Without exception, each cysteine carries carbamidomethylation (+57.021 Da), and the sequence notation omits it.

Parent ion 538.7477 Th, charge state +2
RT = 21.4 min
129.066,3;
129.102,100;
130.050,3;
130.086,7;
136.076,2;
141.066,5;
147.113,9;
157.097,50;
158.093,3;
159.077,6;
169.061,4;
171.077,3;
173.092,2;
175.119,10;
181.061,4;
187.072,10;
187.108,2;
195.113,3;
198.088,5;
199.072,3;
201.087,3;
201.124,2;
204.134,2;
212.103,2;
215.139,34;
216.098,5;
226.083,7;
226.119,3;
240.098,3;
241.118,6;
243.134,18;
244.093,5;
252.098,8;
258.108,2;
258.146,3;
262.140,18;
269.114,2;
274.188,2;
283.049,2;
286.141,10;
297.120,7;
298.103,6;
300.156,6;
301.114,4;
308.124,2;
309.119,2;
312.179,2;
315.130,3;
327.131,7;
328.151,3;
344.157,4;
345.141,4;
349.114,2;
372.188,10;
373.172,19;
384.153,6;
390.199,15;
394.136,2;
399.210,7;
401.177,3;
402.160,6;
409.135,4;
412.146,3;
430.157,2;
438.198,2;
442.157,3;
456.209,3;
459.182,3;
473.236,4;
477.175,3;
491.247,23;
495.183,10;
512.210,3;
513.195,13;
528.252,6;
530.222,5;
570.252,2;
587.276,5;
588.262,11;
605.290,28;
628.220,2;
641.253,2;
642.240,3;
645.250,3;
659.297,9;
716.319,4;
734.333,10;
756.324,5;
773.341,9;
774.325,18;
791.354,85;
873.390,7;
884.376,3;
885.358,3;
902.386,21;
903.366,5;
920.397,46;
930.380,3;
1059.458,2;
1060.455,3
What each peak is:
y1 +K	147.113
y2 +D	262.140
y3 +Q	390.199
y4 +T	491.247
y5 +N	605.290
y6 +E	734.333
y7 +G	791.354
y8 +E	920.397
b1 +[+43.0058]-L	157.097
b2 +E	286.141
b8	930.380
y1-NH3	130.086
y3-H2O	372.188
y3-NH3	373.172
y4-H2O	473.236
y5-H2O	587.276
y5-NH3	588.262
y6-H2O	716.319
y7-H2O	773.341
y7-NH3	774.325
y8-H2O	902.386
y8-NH3	903.366
a1	129.102
a2	258.146
int(EG-CO)	159.077
int(EG-H2O)	169.061
int(EG)	187.072
int(NT-H2O)	198.088
int(NT)	216.098
int(EN-H2O)	226.083
int(EN)	244.093
int(GEN)	301.114
int(ENT-H2O)	327.131
int(NTQ)	344.157
int(ENT)	345.141
int(GENT)	402.160
int(EGEN)	430.157
int(NTQD)	459.182
ID: [+43.0058]-LEGENTQDK - 0.99
Chemical formula: C42H69N13O20; Calculated mass: 1075.4782 Da; Mass error: +2.5 ppm; Share of listed intensity explained: 67%; Protein match: Staphylococcal nuclease domain-containing protein 1 (SND1, Q7KZF4); Species: Homo sapiens; Order not fixed by the main ion series: none

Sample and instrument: Source species: Homo sapiens. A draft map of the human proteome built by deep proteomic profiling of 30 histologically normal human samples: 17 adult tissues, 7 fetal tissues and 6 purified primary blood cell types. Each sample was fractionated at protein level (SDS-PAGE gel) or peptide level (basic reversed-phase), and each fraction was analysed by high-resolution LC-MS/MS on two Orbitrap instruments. Conditions of this sample: clinical group: histologically normal; time: adult; material: CD4+ T cells; extract: basic reversed-phase peptide fractionation; method: basic reversed-phase fractionation, LTQ Orbitrap Elite; fraction: 13. For digestion, trypsin was used. Ion dissociation was performed by HCD.